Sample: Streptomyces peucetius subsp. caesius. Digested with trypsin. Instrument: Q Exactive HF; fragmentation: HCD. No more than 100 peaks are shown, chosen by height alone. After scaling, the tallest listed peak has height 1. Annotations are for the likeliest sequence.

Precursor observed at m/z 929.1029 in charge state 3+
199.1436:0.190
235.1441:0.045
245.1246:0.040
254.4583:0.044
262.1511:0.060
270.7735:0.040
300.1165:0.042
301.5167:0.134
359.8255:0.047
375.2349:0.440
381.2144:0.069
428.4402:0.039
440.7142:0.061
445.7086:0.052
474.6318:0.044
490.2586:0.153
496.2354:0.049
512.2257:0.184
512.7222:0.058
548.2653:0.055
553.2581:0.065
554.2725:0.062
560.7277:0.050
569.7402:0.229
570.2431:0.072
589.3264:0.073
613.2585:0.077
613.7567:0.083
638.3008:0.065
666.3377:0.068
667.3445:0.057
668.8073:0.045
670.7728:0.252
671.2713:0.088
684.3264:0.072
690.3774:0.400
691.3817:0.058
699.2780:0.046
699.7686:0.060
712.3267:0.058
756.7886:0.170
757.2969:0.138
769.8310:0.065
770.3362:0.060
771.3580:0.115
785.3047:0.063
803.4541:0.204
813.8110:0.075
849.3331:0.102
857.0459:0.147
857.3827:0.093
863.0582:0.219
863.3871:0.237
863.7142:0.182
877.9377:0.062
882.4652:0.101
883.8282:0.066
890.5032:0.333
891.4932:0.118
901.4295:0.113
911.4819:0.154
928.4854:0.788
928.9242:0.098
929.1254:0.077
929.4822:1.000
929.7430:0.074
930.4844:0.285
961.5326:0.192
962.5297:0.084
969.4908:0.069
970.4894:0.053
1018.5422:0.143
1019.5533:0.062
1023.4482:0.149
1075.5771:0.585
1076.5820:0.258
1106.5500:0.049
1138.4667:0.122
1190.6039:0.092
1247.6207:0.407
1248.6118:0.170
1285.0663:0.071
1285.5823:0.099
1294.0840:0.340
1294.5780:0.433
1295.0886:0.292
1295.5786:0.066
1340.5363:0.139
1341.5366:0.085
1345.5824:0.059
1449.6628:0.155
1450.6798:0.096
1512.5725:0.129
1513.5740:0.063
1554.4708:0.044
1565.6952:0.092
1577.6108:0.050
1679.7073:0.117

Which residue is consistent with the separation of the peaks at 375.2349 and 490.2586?
For a gap of 115.0237, the match is aspartate (D), with residue mass 115.0269.

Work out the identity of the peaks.
- y2 +SR, 262.1511
- y3 +L, 375.2349
- y4 +D, 490.2586
- y5 +V, 589.3264
- y6 +T, 690.3774
- y7 +I, 803.4541
- y8 +S, 890.5032
- y9 +A, 961.5326
- y10 +G, 1018.5422
- y11 +G, 1075.5771
- y12 +D, 1190.6039
- y13 +G, 1247.6207
- y15 +SD, 1449.6628
- y17 +DD, 1679.7073
- y25++, 1294.0840
- y25+++, 863.0582
- b2 +VV, 199.1436
- b8, 882.4652
- b9 +S, 969.4908
- b10 +H, 1106.5500
- b12++ +DD, 668.8073
- b13++ +S, 712.3267
- b14++ +D, 769.8310
- y2-NH3, 245.1246
- y25-H2O++, 1285.0663
- int. PSD, 300.1165
- int. PSDREV, 684.3264
- y6 iso1, 691.3817
- b14++ iso1, 770.3362
- y25+++ iso1, 863.3871
- y25+++ iso2, 863.7142
- y9 iso1, 962.5297
- b9 iso1, 970.4894
- y10 iso1, 1019.5533
- y11 iso1, 1076.5820
- y25++ iso1, 1294.5780
- y25++ iso2, 1295.0886

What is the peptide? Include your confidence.
VVPSDREVSHDDSDGDGGASITVDLSR
Confidence: 99%